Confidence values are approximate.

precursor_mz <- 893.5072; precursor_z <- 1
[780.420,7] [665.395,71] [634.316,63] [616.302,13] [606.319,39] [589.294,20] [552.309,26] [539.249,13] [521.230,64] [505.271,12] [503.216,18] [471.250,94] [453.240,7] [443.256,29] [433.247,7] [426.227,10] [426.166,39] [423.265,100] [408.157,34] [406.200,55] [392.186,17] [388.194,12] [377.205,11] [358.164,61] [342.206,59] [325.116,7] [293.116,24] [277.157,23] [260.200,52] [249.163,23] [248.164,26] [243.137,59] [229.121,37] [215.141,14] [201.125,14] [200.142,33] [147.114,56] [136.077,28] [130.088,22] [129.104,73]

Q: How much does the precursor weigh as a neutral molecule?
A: 892.500 Da, the result of (m/z minus 1.00728) times 1.

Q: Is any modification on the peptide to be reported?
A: Yes, the peptide bears deamidation on N2.

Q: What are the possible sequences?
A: LN[Deamidated]IEYLK (near certain)

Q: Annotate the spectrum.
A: y1-H2O (129.104); Y immonium (136.077); y1 (147.114); a2 (201.125); int IE-CO (215.141); b2 (229.121); int IE (243.137); int YL-CO (249.163); y2 (260.200); int YL (277.157); int EY (293.116); b3 (342.206); int N[Deamidated]IE (358.164); int IEY-H2O (388.194); int IEY (406.200); y3 (423.265); a4 (443.256); b4-H2O (453.240); b4 (471.250); int N[Deamidated]IEY (521.230); y4 (552.309); a5 (606.319); b5-H2O (616.302); b5 (634.316); y5 (665.395); y6 (780.420)

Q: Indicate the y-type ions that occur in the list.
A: y1, y2, y3, y4, y5 and y6.